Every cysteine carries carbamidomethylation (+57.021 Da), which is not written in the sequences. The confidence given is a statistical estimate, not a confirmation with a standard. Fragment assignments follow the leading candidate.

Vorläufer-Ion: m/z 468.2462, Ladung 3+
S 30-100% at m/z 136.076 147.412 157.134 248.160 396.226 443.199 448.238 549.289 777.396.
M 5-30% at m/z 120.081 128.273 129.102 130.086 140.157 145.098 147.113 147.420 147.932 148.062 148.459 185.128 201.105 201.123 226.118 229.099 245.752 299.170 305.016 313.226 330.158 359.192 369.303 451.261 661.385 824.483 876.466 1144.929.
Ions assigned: 129.102 is y1-H2O; 130.086 is y1-NH3; 147.113 is y1; 157.134 is a2; 185.128 is b2; 201.105 is int PM-CO; 229.099 is int PM; 248.160 is y2; 299.170 is b3; 359.192 is y3-H2O; 396.226 is b4; 448.238 is y4; 549.289 is y5; 777.396 is y7; 876.466 is y8
Call: ALNPMVDITAETK
Confidence in the match: near certain
Lower-ranked matches: none close
Modified residues: none | Mass error: -0.4 ppm | Bonds covered: 9 of 12 | Source protein: SUMO-activating enzyme subunit 1 (LOC113503216, A0A7E5WKQ0) | Residues: 99-111 | Organism: Trichoplusia ni | Precursor neutral mass: 1401.717 Da

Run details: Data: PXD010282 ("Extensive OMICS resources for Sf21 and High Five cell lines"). The study covers Spodoptera frugiperda and Trichoplusia ni. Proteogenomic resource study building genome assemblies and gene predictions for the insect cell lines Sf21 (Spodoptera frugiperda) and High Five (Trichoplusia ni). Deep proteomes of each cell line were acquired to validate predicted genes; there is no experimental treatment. The sample: strain: High Five; material: cells; extract: tryptic peptides, high pH reversed-phase prefractionated; method: MaxQuant Andromeda peak list, HCD FTMS. Proteins were subjected to digestion with trypsin. Fragments with a clear isotope pattern were recalculated as singly charged ions.